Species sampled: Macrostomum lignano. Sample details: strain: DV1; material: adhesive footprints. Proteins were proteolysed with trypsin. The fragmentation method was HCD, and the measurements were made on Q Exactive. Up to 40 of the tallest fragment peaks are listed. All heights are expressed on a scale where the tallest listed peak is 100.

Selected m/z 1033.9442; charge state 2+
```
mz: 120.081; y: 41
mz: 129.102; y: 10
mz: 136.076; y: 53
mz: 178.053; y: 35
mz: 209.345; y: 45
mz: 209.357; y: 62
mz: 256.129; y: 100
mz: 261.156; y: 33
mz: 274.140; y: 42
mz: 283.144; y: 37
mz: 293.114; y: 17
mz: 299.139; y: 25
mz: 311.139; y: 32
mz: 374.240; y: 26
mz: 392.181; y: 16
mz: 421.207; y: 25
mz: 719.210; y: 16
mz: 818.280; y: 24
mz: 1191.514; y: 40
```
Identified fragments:
| m/z | ion |
|---|---|
| 261.156 | y2 +NK |
| 374.240 | y3 +I |
| 1191.514 | y10 |
| 274.140 | b3 +SSV |
| 421.207 | b4 +F |
| 129.102 | y1-H2O |
| 256.129 | b3-H2O |
| 283.144 | int. FY-CO |
| 293.114 | int. YE |
| 311.139 | int. FY |
| 719.210 | int. PC(+57.02)GDC(+57.02)E |
| 120.081 | Imm-F |
| 136.076 | Imm-Y |
Top hit: SSVFYYEPC(+57.02)GDC(+57.02)EVINK (confidence 0.90)
Modified residues: carbamidomethylation on C9 and carbamidomethylation on C12 | Share of listed intensity explained: 69% | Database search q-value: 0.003